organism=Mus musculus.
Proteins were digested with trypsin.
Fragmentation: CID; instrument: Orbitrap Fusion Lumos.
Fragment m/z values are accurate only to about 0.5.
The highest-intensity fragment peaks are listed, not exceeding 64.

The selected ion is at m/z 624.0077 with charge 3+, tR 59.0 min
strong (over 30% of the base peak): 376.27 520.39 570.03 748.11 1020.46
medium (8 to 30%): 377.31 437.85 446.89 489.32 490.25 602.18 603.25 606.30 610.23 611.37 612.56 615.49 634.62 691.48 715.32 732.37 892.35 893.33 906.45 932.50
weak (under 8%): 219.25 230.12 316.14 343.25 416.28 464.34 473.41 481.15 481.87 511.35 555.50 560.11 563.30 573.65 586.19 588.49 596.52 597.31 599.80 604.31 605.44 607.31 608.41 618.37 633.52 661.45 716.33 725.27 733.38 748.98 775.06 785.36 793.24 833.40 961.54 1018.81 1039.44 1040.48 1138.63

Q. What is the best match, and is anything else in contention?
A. (+229.16)-GEM(+15.99)ETVFVENLK(+229.16)
Reliability: 99%

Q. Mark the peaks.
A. 376.27 y1, 489.32 y2, 603.25 y3, 732.37 y4, 563.30 b3, 793.24 b5, 892.35 b6, 446.89 b6(2+), 1039.44 b7, 520.39 b7(2+), 1138.63 b8, 570.03 b8(2+), 634.62 b9(2+), 691.48 b10(2+), 748.11 b11(2+), 715.32 y4-NH3, 961.54 y6-NH3, 437.85 b6-H2O(2+), 377.31 y1+i, 604.31 y3+i, 716.33 y4-NH3+i, 733.38 y4+i, 893.33 b6+i

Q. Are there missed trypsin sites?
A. None present.

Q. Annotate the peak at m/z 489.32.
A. The peak at m/z 489.32 comes from y2, that is, the last 2 residues (LK), charge 1+.

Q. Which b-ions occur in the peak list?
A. b3, b5, b6, b7, b8, b9, b10 and b11.

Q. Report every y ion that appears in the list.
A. y1, y2, y3 and y4.